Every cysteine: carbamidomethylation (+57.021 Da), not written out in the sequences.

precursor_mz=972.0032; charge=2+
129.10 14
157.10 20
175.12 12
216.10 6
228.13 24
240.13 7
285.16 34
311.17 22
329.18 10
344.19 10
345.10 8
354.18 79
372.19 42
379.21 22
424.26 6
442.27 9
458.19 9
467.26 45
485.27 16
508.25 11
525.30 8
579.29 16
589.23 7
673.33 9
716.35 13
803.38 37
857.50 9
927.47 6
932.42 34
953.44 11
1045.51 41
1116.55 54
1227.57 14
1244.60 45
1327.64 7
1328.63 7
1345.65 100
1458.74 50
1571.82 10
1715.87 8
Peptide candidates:
1. (carb)-LAGSLLTQALESHAEGFR (very high)
Chemical formula: C84H135N25O28
Calculated monoisotopic mass: 1941.9908 Da
Share of listed intensity explained: 89%
Bond coverage: 16 of 17
Measured neutral mass: 1941.992 Da
Order taken from the database: G16-F17
Interpreted peaks:
  129.10 a1
  157.10 b1
  175.12 y1
  216.10 AGS internal
  228.13 b2
  285.16 b3
  329.18 AGSL internal
  344.19 a4
  354.18 b4-H2O
  372.19 b4
  379.21 y3
  467.26 b5-H2O
  485.27 b5
  508.25 y4
  579.29 y5
  673.33 y12++
  716.35 y6
  803.38 y7
  932.42 y8
  1045.51 y9
  1116.55 y10
  1227.57 y11-NH3
  1244.60 y11
  1327.64 y12-H2O
  1328.63 y12-NH3
  1345.65 y12
  1458.74 y13
  1571.82 y14
  1715.87 y16

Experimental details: The sample was obtained from Homo sapiens. The sample: clinical group: histologically normal; time: adult; material: monocytes; extract: basic reversed-phase peptide fractionation; method: basic reversed-phase fractionation, LTQ Orbitrap Elite; fraction: 02. Proteins were proteolysed with trypsin. Note that fragmentation was by HCD.